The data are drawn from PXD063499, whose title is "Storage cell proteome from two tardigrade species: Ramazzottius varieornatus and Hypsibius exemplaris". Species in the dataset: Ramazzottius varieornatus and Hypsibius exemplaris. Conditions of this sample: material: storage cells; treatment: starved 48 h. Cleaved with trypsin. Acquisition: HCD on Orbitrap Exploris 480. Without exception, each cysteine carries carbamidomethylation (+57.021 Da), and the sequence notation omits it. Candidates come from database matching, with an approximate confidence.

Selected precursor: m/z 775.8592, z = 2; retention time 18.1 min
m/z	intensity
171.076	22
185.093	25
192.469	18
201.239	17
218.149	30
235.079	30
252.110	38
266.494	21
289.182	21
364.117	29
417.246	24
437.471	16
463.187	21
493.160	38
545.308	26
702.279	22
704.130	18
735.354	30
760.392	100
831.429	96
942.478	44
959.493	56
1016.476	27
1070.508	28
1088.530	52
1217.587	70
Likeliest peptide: VSM[+15.9949]EEQASQQQAAK
Estimated confidence: confident, 99%
Next best: n/a
Chemical formula: C61H103N19O26S
Mass error: -0.3 ppm
Share of listed intensity explained: 72%
Backbone bonds with an ion: 9 of 13
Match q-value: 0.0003
Observed mass: 1549.704 Da
Order not shown by the fragments: V1-M3, S8-Q9, A13-K14
Ion assignments:
171.076	22	none
185.093	25	none
192.469	18	none
201.239	17	none
218.149	30	y(2)
235.079	30	none
252.110	38	none
266.494	21	none
289.182	21	y(3)
364.117	29	int(SM[+15.9949]E)
417.246	24	y(4)
437.471	16	none
463.187	21	b(4)
493.160	38	int(SM[+15.9949]EE)
545.308	26	y(5)
702.279	22	b(6)-H2O
704.130	18	none
735.354	30	none
760.392	100	y(7)
831.429	96	y(8)
942.478	44	y(9)-NH3
959.493	56	y(9)
1016.476	27	none
1070.508	28	y(10)-H2O
1088.530	52	y(10)
1217.587	70	y(11)